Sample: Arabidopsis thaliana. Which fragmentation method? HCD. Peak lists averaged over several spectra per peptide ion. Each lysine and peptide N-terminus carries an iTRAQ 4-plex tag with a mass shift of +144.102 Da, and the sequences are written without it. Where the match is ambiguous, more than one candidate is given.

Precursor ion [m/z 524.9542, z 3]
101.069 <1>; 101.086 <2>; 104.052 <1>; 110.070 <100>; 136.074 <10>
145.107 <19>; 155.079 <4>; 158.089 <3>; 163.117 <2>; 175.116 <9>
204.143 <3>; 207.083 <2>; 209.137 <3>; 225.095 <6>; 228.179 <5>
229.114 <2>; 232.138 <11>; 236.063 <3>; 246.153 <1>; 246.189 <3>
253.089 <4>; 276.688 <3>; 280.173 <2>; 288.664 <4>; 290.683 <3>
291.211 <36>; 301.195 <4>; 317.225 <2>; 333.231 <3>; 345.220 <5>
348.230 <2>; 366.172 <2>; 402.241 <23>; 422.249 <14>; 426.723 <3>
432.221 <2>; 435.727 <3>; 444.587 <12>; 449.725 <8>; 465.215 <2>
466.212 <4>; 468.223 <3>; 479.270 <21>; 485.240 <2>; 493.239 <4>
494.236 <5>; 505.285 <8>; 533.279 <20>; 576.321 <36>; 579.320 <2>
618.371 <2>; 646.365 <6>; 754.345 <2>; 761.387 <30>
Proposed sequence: SIGMIDHVPGMK
Posterior probability: 99%
Next best: nothing close
Formula: C63[13C]6H117N17[15N]2O18S2
Calculated monoisotopic mass: 1571.8407 Da
Explained intensity: 78%
Cleavages seen: 11 of 11
Order taken from the database: none
Labelled peaks:
104.052 immonium M
110.070 immonium H
145.107 cleaved tag
155.079 PG internal
204.143 a1
225.095 DH-CO internal
229.114 ID internal
232.138 b1
253.089 DH internal
288.664 y4(2+)
291.211 y1
317.225 a2
345.220 b2
366.172 IDH internal
402.241 b3
422.249 y2
449.725 b7(2+)
479.270 y3
505.285 a4
533.279 b4
576.321 y4
618.371 a5
646.365 b5
761.387 b6